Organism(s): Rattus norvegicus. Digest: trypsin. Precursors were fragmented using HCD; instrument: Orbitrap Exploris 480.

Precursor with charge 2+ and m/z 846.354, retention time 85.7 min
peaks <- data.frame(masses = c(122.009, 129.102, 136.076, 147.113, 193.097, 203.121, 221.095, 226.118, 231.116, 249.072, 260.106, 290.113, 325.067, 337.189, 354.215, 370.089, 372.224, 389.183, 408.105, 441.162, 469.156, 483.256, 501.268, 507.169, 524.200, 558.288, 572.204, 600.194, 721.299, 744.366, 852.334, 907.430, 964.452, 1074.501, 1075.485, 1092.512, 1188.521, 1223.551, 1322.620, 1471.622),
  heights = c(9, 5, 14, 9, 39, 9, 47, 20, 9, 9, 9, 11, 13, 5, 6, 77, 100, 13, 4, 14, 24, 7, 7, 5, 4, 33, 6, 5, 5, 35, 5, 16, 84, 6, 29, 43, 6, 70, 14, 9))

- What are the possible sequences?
  GYC[Methylthio]VMQGYWGEPQK 99%

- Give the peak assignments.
  y1-H2O+ (129.102), imm Y (136.076), y1+ (147.113), a2+ (193.097), VM-CO internal (203.121), b2+ (221.095), PQ internal (226.118), VM internal (231.116), C[Methylthio]V internal (249.072), MQ internal (260.106), y3-H2O+ (354.215), b3+ (370.089), y3+ (372.224), a4+ (441.162), b4+ (469.156), y4-H2O+ (483.256), y4+ (501.268), y5+ (558.288), a5+ (572.204), b5+ (600.194), y6+ (744.366), y7+ (907.430), y8+ (964.452), y9-H2O+ (1074.501), y9-NH3+ (1075.485), y9+ (1092.512), y10+ (1223.551), y11+ (1322.620), y12+ (1471.622)